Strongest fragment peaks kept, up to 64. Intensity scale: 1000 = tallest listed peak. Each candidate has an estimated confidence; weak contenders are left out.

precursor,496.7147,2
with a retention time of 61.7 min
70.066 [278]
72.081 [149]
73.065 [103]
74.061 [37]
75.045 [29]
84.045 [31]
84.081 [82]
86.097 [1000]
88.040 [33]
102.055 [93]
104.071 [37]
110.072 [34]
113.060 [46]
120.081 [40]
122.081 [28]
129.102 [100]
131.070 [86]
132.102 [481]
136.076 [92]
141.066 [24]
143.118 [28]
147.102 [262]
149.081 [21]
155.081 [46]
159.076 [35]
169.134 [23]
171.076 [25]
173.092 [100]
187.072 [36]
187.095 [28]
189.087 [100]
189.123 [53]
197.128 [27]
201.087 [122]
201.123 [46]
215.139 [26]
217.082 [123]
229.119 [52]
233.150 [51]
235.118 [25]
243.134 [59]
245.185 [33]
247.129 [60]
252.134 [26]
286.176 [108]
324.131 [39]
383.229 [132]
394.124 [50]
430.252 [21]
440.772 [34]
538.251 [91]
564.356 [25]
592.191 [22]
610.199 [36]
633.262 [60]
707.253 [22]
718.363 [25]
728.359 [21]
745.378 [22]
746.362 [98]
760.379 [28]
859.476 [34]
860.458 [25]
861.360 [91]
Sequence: SEYDDPPGL - 99%
Modifications: none
Calculated mass: 991.4135 Da
Intensity explained: 52%
Protein match: CCR4-NOT transcription complex subunit 1 (CNOT1, A5YKK6)
Organism: Homo sapiens
Residues whose order the peaks leave open: S1-E2, Y3-D5
Peak labels:
70.066 [278] = P immonium
72.081 [149] = ?
73.065 [103] = ?
74.061 [37] = ?
75.045 [29] = ?
84.045 [31] = E-H2O immonium
84.081 [82] = ?
86.097 [1000] = L/I immonium
88.040 [33] = D immonium
102.055 [93] = E immonium
104.071 [37] = ?
110.072 [34] = ?
113.060 [46] = ?
120.081 [40] = ?
122.081 [28] = ?
129.102 [100] = ?
131.070 [86] = ?
132.102 [481] = y_1
136.076 [92] = Y immonium
141.066 [24] = ?
143.118 [28] = ?
147.102 [262] = ?
149.081 [21] = ?
155.081 [46] = internal PG
159.076 [35] = ?
169.134 [23] = ?
171.076 [25] = ?
173.092 [100] = ?
187.072 [36] = ?
187.095 [28] = ?
189.087 [100] = a_2
189.123 [53] = y_2
197.128 [27] = ?
201.087 [122] = ?
201.123 [46] = ?
215.139 [26] = ?
217.082 [123] = b_2
229.119 [52] = ?
233.150 [51] = ?
235.118 [25] = ?
243.134 [59] = ?
245.185 [33] = ?
247.129 [60] = ?
252.134 [26] = internal PPG
286.176 [108] = y_3
324.131 [39] = ?
383.229 [132] = y_4
394.124 [50] = internal YDD
430.252 [21] = ?
440.772 [34] = ?
538.251 [91] = ?
564.356 [25] = ?
592.191 [22] = b_5-H2O
610.199 [36] = b_5
633.262 [60] = ?
707.253 [22] = b_6
718.363 [25] = ?
728.359 [21] = ?
745.378 [22] = ?
746.362 [98] = ?
760.379 [28] = ?
859.476 [34] = ?
860.458 [25] = ?
861.360 [91] = ?

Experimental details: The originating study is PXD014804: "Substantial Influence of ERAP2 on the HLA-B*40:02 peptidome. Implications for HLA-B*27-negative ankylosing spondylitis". The sample originates from Homo sapiens. Experimental condition: strain: HMy2.C1R transfected with HLA-B*40:02; material: B lymphoblastoid cells; extract: HLA class I-bound peptides (W6/32 immunoaffinity, acid elution). Enzyme: none (no digestion step). Run on Q Exactive, fragmented with HCD.